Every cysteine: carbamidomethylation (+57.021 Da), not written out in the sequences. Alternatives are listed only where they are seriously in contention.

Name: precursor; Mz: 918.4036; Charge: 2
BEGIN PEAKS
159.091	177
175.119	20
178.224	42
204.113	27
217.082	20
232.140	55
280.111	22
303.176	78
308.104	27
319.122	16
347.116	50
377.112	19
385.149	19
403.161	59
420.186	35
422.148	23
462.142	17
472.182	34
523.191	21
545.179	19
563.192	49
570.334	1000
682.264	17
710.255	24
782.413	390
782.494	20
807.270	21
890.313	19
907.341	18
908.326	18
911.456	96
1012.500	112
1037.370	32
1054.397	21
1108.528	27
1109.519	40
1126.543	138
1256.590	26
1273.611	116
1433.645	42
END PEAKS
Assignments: 175.119 [y1]; 232.140 [y2]; 303.176 [y3]; 570.334 [y6]; 782.413 [y8]; 911.456 [y9]; 1012.500 [y10]; 1126.543 [y11]; 1273.611 [y12]; 1433.645 [y13]; 217.082 [b2]; 403.161 [b3]; 563.192 [b4]; 710.255 [b5]; 1054.397 [b8]; 1108.528 [y11-H2O]; 1109.519 [y11-NH3]; 1256.590 [y12-NH3]; 385.149 [b3-H2O]; 545.179 [b4-H2O]; 807.270 [b6-NH3]; 907.341 [b7-H2O]; 908.326 [b7-NH3]; 1037.370 [b8-NH3]; 682.264 [a5]; 280.111 [internal CF-CO]; 308.104 [internal CF]; 319.122 [internal WC-CO]; 347.116 [internal WC]; 422.148 [internal CFN]; 462.142 [internal DWC]; 523.191 [internal CFNT]; 159.091 [imm. W]
Sequence: TDWCFNTEPDPGLAGR
Estimated probability: 0.99
Modifications: only the fixed ones | Calculated monoisotopic mass: 1834.7944 Da | Precursor mass error: -1.0 ppm | Cleavages seen: 11 of 15 | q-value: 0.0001 | Source protein: Glucose-methanol-choline oxidoreductase:FAD dependentoxidoreductase:GMC oxidoreductase (MSMEI_3295, I7FM11) | Protein's organism: Mycolicibacterium smegmatis | Observed mass: 1834.793 Da | Order not shown by the fragments: T1-D2, P9-D10, P11-L13

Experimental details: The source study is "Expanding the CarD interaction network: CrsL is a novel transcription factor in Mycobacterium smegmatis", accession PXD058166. Organism of origin: Mycolicibacterium smegmatis. FLAG pull-downs were used to find interaction partners of the essential transcription factor CarD and of ApeB in Mycobacterium smegmatis. Eluates from CarD-FLAG, ApeB-FLAG and untagged wild-type strains were analysed at exponential and stationary growth phase, one run each. Experimental condition: material: cells; genotype: ApeB-FLAG; treatment: anhydrotetracycline induction; dose: 10 ng/mL anhydrotetracycline; time: stationary phase (24 h); medium: Middlebrook 7H9 with 0.2% glycerol and 0.05% Tween 80; extract: anti-FLAG immunoprecipitation eluate. The proteins were cleaved with trypsin. Mass spectrometer Orbitrap Fusion Lumos, fragmentation HCD.